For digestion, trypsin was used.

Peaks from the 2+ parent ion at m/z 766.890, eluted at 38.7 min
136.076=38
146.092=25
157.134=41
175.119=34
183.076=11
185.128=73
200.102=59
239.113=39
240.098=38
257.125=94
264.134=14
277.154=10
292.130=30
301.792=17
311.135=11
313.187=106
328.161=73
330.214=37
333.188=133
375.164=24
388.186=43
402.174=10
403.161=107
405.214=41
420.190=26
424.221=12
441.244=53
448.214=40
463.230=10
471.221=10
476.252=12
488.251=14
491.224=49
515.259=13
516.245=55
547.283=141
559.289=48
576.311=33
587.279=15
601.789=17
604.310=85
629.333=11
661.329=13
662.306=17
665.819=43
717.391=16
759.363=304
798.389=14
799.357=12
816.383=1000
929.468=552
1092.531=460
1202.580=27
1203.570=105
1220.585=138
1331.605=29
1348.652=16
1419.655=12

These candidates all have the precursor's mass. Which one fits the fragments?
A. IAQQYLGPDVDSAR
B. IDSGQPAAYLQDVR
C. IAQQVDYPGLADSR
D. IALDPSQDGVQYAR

A, IAQQYLGPDVDSAR. b and y ions with a match: 16 for A, 1 for B, 8 for C and 3 for D.

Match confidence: very strong, 99%
Matched peaks: Imm-Y 136.076, a2 157.134, y1 175.119, b2 185.128, int(AQ) 200.102, int(QQ) 257.125, int(QY-CO) 264.134, int(YL) 277.154, int(QY) 292.130, b3 313.187, int(AQQ) 328.161, y3 333.188, int(QYL) 405.214, int(QQY) 420.190, b4-NH3 424.221, b4 441.244, y4 448.214, int(AQQY) 491.224, y5 547.283, a5 576.311, b5-NH3 587.279, y11-H2O++ 601.789, b5 604.310, y6 662.306, y12-H2O++ 665.819, b6 717.391, y7 759.363, y8-NH3 799.357, y8 816.383, y9 929.468, y10 1092.531, y11-H2O 1202.580, y11-NH3 1203.570, y11 1220.585, y12 1348.652